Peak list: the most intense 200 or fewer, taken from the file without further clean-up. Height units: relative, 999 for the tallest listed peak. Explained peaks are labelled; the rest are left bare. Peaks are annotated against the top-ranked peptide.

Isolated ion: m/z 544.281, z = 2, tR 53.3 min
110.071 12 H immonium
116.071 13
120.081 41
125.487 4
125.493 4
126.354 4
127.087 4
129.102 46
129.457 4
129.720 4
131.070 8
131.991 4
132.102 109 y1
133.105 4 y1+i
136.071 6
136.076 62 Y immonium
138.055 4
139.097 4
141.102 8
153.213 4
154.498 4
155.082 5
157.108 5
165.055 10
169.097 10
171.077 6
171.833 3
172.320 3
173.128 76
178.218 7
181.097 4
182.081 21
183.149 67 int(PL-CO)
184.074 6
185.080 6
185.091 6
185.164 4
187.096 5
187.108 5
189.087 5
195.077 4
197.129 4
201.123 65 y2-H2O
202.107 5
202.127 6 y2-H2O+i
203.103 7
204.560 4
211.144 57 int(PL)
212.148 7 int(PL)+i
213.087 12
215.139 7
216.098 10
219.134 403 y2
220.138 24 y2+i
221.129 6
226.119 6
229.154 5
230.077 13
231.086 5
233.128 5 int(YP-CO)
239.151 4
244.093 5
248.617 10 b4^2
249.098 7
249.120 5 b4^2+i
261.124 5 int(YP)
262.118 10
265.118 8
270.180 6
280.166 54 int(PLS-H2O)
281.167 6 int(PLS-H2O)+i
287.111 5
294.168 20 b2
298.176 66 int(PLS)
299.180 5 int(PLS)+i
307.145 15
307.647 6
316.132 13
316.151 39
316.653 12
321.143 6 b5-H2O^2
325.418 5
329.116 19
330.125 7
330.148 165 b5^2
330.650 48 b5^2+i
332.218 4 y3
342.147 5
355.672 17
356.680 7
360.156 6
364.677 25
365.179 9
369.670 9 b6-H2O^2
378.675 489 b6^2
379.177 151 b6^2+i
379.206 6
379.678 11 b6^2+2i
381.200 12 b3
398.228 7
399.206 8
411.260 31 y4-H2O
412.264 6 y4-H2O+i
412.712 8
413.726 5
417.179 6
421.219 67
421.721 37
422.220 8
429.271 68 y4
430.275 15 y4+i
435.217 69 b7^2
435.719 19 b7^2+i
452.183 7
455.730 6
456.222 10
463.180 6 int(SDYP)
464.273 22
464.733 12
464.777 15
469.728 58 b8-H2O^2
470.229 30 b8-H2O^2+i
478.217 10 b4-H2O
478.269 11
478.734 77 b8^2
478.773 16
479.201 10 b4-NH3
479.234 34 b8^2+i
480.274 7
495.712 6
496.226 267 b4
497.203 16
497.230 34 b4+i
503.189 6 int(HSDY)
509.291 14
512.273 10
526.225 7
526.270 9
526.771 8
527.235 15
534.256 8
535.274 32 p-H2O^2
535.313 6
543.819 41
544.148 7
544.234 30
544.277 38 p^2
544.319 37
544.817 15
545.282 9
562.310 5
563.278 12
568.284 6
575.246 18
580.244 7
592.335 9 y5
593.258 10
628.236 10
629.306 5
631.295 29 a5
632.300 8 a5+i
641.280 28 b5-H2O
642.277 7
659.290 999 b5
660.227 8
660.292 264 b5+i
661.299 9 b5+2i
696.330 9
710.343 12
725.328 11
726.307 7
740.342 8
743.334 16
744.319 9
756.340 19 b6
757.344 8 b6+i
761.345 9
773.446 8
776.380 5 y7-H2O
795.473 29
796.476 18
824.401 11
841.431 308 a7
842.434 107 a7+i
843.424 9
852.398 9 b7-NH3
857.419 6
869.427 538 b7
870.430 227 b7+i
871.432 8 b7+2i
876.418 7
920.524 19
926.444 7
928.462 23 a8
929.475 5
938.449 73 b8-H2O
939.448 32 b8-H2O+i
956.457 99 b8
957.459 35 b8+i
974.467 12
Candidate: RHSDYPLSL - 99%
Formula: C48H74N14O15
Backbone bonds with an ion: 7 of 8
Protein match: GDP-fucose protein O-fucosyltransferase 4 (FUT11, Q495W5)
Residues: 173-181
Observed mass: 1086.547 Da
Order not fixed by the main ion series: R1-H2

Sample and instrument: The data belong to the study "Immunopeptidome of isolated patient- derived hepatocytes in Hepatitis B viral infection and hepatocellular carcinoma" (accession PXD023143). The sample was sourced from Homo sapiens. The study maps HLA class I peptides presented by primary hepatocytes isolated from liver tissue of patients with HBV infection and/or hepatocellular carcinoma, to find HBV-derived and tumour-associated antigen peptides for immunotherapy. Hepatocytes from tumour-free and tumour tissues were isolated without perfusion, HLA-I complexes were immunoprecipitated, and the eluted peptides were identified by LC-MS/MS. The sample: extract: HLA-I bound peptides (immunoprecipitation). No protease step here; the peptides were measured undigested. The peptide ions were fragmented by HCD; the mass spectrometer was Orbitrap Fusion Lumos.